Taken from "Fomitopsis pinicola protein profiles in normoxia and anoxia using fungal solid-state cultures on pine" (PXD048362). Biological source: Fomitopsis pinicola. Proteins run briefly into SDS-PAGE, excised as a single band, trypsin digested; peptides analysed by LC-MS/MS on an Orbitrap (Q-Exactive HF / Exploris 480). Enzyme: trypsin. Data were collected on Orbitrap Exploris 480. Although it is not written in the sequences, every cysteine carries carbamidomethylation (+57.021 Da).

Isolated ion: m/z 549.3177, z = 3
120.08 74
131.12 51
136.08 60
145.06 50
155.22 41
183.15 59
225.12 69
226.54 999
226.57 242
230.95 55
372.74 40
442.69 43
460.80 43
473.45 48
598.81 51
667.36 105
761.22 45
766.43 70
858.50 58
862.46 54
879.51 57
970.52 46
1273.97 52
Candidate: GSDLAPILLVAGLHNR
Assignment confidence: 0.90
Mods: none
Chemical formula: C73H124N22O21
Theoretical neutral mass: 1644.9311 Da
Precursor mass error: +0.1 ppm
Bonds covered: 4 of 15
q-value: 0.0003
Source protein: Uncharacterized protein (FOMPIDRAFT_100664, S8F3K6)
Position in protein: 1681-1696
What each peak is: 145.06 [b2] | 667.36 [y6] | 766.43 [y7] | 879.51 [y8]